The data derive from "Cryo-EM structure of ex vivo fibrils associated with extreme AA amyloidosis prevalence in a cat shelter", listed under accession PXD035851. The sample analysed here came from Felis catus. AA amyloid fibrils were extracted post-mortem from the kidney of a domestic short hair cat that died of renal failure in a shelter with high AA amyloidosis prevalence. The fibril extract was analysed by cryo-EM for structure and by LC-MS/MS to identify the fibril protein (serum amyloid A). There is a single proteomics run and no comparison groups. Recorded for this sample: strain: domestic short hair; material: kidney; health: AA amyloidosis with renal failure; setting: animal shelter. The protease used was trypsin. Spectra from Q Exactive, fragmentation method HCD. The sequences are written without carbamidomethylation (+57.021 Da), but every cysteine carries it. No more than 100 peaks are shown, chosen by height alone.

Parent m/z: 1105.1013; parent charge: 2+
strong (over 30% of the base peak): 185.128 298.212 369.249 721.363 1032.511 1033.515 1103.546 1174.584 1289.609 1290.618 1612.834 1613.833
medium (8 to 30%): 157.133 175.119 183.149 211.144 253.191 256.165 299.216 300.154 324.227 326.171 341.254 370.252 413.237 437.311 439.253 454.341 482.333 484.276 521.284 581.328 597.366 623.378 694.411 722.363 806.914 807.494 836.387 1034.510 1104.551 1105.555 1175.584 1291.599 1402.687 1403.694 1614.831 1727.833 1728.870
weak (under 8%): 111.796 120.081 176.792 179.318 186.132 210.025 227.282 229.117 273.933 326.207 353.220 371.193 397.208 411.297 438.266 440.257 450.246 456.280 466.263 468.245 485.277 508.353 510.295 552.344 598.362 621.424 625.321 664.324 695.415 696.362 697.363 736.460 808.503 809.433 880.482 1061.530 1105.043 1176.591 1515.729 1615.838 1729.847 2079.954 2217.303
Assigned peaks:
369.25 b4
1032.51 y9
298.21 b3
185.13 b2
1612.83 y15
1613.83 y15 isotope
1033.52 y9 isotope
1289.61 y12
1174.58 y11
721.36 y6
1290.62 y12 isotope
341.25 a4
413.24 internal-LAID
256.17 internal-ALA
439.25 internal-IDPL
1175.58 y11 isotope
157.13 a2
324.23 internal-PLL
1402.69 y13
597.37 b6
211.14 internal-PL
370.25 b4 isotope
1614.83 y15 2nd isotope
521.28 y4
299.22 b3 isotope
482.33 b5
1034.51 y9 2nd isotope
1403.69 y13 isotope
807.49 b8
300.15 internal-AID
454.34 a5
722.36 y6 isotope
183.15 internal-PL-CO
581.33 internal-PLLDAA
326.17 internal-IDP
836.39 y7
806.91 y15++
175.12 y1
694.41 b7
440.26 internal-IDPL isotope
510.30 internal-PLLDA
450.25 y3
371.19 internal-LDAA
229.12 internal-ID
397.21 internal-AIDP
695.42 b7 isotope
1615.84 y15 3rd isotope
1176.59 y11 2nd isotope
186.13 b2 isotope
808.50 b8 isotope
120.08 imm F
Likeliest peptide: LALAIDPLLDAAPVDAEAFQR 0.99
Mods: none; Calculated mass: 2208.1790 Da; Precursor error: +4.1 ppm; Protein: Pyridine nucleotide-disulfide oxidoreductase domain-containing protein 2 (PYROXD2, A0ABI7YAR8); Position in protein: 169-189; Precursor neutral mass: 2208.188 Da